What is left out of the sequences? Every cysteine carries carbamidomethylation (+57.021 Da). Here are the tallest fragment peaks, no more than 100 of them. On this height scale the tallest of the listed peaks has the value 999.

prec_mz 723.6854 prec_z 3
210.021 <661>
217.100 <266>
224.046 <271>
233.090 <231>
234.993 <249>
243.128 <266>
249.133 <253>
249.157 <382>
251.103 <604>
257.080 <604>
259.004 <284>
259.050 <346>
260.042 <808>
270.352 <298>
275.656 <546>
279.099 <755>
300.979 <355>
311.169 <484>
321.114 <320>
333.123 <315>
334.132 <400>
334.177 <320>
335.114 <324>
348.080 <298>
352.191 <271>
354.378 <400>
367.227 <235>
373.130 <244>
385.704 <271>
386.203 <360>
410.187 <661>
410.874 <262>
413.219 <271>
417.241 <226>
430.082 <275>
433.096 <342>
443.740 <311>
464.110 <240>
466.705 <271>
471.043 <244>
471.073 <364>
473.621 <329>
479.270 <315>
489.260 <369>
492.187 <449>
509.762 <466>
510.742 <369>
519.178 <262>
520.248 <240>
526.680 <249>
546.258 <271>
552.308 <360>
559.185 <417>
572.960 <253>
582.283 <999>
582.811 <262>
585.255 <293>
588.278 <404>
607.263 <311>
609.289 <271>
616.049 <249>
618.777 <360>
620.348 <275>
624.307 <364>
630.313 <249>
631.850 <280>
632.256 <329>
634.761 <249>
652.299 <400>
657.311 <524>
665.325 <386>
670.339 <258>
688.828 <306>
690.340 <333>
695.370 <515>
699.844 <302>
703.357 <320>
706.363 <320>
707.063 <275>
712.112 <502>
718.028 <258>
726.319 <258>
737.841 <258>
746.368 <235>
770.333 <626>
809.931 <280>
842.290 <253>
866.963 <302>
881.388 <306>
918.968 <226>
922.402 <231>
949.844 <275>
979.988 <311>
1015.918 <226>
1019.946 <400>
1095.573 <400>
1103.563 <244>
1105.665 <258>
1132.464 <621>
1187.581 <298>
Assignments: y5 at 582.283, y6 +L at 695.370, y10++ at 582.811, b2 +DY at 279.099, a2 at 251.103
Best match: DYEPDGTNLQDLLLYNASK
Reliability: low
Neutral mass: 2168.034 Da

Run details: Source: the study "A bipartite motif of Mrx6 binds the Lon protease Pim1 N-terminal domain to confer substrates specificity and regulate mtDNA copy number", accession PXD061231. Source organism: Saccharomyces cerevisiae. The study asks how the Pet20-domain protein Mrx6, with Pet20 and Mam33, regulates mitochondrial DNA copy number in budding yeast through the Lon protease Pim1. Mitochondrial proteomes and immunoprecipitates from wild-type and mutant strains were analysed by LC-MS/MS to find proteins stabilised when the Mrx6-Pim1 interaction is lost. Isolated mitochondria solubilised in urea/thiourea, reduced, alkylated, trypsin digested (or on-bead digestion after immunoprecipitation), C18 stage-tip desalting; nano-LC C18 90 min gradient on Impact II Q-TOF, data-dependent top-18 MS/MS. The sample: material: mitochondria. The digest was prepared with trypsin. Tandem mass spectra were obtained on impact II. Where isotope peaks gave a fragment's charge, it was converted to its singly charged m/z.